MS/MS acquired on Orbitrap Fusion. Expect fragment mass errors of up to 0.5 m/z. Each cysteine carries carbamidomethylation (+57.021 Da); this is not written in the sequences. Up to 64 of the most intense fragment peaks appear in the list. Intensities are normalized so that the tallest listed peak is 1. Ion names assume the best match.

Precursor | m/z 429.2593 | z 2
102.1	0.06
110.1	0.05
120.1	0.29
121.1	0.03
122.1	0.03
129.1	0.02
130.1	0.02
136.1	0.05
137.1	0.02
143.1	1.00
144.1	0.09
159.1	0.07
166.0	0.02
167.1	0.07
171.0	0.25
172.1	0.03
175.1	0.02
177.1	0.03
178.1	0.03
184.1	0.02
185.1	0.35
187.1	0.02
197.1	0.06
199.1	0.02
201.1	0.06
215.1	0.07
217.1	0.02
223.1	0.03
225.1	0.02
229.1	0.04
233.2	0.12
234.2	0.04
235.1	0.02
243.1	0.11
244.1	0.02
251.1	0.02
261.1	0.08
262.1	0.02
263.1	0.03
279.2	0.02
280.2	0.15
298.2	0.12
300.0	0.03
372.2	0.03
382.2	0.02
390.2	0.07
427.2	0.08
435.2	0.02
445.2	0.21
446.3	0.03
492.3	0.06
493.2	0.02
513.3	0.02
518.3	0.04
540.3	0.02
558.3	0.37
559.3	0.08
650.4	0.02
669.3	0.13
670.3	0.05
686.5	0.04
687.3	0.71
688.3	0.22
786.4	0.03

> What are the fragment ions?
185.1 = y_1 +R(+10), 298.2 = y_2 +I, 445.2 = y_3 +F, 558.3 = y_4 +L, 687.3 = y_5 +E, 786.4 = y_6 +V, 171.0 = b_2 +AV, 300.0 = b_3 +E, 167.1 = y_1-H2O, 427.2 = y_3-H2O, 540.3 = y_4-H2O, 669.3 = y_5-H2O, 143.1 = a_2, 120.1 = imm(F), 446.3 = y_3 iso1, 559.3 = y_4 iso1, 688.3 = y_5 iso1

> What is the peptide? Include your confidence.
1. AVELFIR(+10) | 0.99